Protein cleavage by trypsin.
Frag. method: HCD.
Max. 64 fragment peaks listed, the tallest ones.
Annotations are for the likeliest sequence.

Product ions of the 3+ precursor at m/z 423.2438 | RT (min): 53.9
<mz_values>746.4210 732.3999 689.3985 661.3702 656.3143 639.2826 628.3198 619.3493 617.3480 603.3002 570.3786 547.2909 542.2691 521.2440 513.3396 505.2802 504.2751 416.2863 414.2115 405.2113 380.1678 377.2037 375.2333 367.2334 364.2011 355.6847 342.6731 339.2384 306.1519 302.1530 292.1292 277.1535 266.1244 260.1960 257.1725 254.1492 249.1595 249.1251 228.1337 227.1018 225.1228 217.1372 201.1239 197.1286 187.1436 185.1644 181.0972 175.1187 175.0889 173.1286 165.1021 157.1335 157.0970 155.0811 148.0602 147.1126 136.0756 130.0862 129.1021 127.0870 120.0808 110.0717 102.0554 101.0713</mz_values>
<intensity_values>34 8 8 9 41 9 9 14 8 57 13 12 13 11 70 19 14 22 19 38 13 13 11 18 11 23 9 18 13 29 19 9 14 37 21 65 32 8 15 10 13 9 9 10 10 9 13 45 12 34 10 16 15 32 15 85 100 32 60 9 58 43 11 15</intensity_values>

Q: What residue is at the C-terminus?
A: Lysine, K.

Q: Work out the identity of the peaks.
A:
m/z 147.1126: y1
m/z 260.1960: y2
m/z 416.2863: y4
m/z 513.3396: y5
m/z 257.1725: y5(2+)
m/z 277.1535: b2
m/z 414.2115: b3
m/z 542.2691: b4
m/z 656.3143: b5
m/z 129.1021: y1-H2O
m/z 130.0862: y1-NH3
m/z 639.2826: b5-NH3
m/z 249.1595: a2
m/z 628.3198: a5
m/z 254.1492: internal VPG
m/z 367.2334: internal PGVL
m/z 380.1678: internal HQN
m/z 101.0713: imm(Q)
m/z 110.0717: imm(H)
m/z 136.0756: imm(Y)

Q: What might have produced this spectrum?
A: YIHQNVPGVLK (prob. 99%)

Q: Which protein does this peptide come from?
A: 2-oxoglutarate reductase (SER33, Q5A3K7, Candida albicans), residues 396 to 406.

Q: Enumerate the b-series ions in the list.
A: b2, b3, b4 and b5.